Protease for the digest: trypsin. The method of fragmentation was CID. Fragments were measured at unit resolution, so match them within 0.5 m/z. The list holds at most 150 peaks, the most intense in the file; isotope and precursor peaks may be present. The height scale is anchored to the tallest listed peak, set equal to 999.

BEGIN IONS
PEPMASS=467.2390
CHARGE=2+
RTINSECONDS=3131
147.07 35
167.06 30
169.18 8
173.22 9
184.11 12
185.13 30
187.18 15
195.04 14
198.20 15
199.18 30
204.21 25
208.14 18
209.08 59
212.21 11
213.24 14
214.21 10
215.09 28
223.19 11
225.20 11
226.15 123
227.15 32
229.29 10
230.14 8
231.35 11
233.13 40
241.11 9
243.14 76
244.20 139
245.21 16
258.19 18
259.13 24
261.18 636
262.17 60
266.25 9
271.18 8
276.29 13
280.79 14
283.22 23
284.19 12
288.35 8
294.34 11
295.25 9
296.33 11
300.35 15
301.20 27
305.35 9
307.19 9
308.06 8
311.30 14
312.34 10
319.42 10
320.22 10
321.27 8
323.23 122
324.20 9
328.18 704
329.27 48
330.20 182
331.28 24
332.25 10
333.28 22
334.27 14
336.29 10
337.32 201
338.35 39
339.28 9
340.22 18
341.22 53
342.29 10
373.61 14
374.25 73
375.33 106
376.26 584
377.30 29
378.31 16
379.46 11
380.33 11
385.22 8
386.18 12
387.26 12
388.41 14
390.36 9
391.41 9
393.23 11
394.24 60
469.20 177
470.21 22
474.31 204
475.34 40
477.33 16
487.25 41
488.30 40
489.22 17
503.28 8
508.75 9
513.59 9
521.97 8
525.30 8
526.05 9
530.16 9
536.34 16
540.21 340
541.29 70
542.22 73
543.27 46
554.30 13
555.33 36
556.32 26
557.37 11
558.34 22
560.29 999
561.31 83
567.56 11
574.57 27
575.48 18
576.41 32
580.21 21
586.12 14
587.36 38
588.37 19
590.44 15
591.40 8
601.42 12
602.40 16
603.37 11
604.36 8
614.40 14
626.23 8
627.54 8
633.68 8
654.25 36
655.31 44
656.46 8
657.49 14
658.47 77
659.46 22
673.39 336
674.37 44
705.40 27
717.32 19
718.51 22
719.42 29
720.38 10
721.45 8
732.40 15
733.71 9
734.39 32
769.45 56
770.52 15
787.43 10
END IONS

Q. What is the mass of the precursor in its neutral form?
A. Mass (neutral) 932.463 Da, computed as (m/z − 1.00728) × 2.

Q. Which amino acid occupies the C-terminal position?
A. Lysine, i.e. K.

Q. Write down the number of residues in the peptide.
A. Peptide length = 8 residues.

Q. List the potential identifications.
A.
1) EMIIADNK (99%)

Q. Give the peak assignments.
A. 147.07 y1 | 233.13 a2 | 244.20 y2-NH3 | 261.18 y2 or b2 | 337.32 y6 2+ | 374.25 b3 | 376.26 y3 | 377.30 y3 isotope | 487.25 b4 | 558.34 b5 | 560.29 y5 | 561.31 y5 isotope | 673.39 y6 or b6 | 769.45 b7-H2O | 770.52 b7-H2O isotope

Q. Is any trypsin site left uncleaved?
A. Zero missed sites.

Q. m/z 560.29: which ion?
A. m/z 560.29 is assigned as y5, that is, the last 5 residues (IADNK), charge 1+.